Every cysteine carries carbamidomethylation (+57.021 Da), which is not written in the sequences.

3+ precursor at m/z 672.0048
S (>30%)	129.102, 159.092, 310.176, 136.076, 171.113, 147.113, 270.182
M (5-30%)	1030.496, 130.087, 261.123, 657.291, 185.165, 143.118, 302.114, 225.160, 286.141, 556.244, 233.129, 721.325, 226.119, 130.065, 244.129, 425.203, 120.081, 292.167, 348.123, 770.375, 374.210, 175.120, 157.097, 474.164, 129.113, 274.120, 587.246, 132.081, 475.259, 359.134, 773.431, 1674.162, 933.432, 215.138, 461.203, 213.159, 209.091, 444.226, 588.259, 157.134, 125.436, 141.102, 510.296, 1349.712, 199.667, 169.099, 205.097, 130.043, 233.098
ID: LGVLGDWDKPYLTMDYK
Match confidence: firm, 99%
Competing matches: none
Modifications: none; Calculated monoisotopic mass: 2012.9918 Da; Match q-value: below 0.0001; Protein match: Isoleucine--tRNA ligase (ileS, B4F2T5); Protein positions: 144-160; Protein's organism: Proteus mirabilis; Measured neutral mass: 2012.993 Da
Ion assignments:
ion	m/z
y1 +K	147.113
y2 +Y	310.176
y3 +D	425.203
y4 +M	556.244
y5 +T	657.291
y6 +L	770.375
y7 +Y	933.432
y8 +P	1030.496
b2 +LG	171.113
b3 +V	270.182
y1-H2O	129.102
y1-NH3	130.087
y2-H2O	292.167
a2	143.118
GV internal	157.097
VL-CO internal	185.165
VL internal	213.159
LT internal	215.138
TM internal	233.098
PY-CO internal	233.129
DK internal	244.129
PY internal	261.123
DW-CO internal	274.120
LGD internal	286.141
DW internal	302.114
TMD internal	348.123
GDW internal	359.134
PYL internal	374.210
LTMD internal	461.203
GDWD internal	474.164
PYLTMD internal	721.325
imm. Y	136.076
imm. W	159.092

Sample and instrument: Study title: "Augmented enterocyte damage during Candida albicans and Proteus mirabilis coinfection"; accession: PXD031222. Species in the dataset: Candida albicans and Proteus mirabilis HI4320. The sample: strain: HI4320; medium: KBM cell culture medium; treatment: none (unconditioned medium); time: 5 h. Digestion of the proteins employed trypsin. Mass spectrometer: Q Exactive HF.